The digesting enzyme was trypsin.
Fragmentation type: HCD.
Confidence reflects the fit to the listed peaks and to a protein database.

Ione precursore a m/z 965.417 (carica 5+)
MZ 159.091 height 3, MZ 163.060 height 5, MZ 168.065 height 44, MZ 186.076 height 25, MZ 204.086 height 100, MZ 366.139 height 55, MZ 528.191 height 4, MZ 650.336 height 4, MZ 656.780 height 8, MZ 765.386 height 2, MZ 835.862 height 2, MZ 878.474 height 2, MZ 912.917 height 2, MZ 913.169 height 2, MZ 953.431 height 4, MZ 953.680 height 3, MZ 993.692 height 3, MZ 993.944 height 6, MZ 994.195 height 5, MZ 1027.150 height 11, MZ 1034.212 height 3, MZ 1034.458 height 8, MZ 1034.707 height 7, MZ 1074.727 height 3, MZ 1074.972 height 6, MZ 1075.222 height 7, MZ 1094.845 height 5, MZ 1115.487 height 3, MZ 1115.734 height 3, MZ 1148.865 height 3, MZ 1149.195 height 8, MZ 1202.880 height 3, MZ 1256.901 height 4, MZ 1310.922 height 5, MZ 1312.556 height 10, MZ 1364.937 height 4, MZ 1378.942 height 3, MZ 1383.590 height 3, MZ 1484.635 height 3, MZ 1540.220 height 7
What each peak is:
204.086: ox HexNAc
366.139: ox HexHexNAc
168.065: ox HexNAc-2H2O
186.076: ox HexNAc-H2O
1027.150: Y1+++
1312.556: y12
656.780: y12++
1149.195: Y3+++ isotope
1540.220: Y1++
1094.845: Y2+++
650.336: y6
528.191: ox Hex2HexNAc
1256.901: Y5+++
1148.865: Y3+++
159.091: immonium W
1202.880: Y4+++
1484.635: y14
1383.590: y13
835.862: y15++
878.474: b9
765.386: b8
Plausible peptides:
  AEIHGGSLIN(+1946.69)LTWTAPGDDYDHGTAHK [highly likely, 90%]
PTMs: an N-glycan of composition HexNAc4Hex7 on N10
Molecular formula: C200H308N40O97
Share of listed intensity explained: 79%
Backbone bonds with an ion: 7 of 26
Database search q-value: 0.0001
Measured neutral mass: 4822.049 Da
Order not fixed by the main ion series: A1-L8, N10-T12, P16-D21, H22-K27